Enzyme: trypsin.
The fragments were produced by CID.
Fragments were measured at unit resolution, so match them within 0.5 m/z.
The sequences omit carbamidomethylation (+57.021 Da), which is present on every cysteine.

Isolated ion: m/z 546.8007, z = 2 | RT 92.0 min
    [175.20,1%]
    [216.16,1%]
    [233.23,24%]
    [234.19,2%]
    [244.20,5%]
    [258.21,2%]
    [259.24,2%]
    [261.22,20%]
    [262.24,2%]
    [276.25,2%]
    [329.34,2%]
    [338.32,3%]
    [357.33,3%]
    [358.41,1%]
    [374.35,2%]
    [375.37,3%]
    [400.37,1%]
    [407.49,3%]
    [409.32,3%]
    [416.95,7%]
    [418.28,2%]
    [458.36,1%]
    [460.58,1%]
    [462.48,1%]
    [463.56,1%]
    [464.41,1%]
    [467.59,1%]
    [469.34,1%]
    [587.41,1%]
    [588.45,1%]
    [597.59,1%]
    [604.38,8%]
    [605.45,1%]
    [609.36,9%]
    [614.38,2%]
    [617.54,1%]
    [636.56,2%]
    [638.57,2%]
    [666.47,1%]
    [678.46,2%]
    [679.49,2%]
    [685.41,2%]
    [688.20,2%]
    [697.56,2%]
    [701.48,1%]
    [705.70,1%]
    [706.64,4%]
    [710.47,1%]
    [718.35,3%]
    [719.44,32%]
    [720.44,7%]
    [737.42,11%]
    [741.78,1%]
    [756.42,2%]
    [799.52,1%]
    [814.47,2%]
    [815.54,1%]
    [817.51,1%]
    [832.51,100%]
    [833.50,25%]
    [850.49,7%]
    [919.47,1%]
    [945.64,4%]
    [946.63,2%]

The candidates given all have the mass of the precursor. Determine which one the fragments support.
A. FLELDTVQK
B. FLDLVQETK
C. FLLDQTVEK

C
How many b and y ions match? 7 for A, 7 for B and 12 for C.

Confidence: 99%
Ions assigned: 375.37 y3, 604.38 y5, 719.44 y6, 832.51 y7, 416.95 y7++, 945.64 y8, 261.22 b2, 374.35 b3, 718.35 b6, 258.21 y2-H2O, 814.47 y7-H2O, 244.20 b2-NH3, 233.23 a2, 605.45 y5 iso1, 720.44 y6 iso1, 833.50 y7 iso1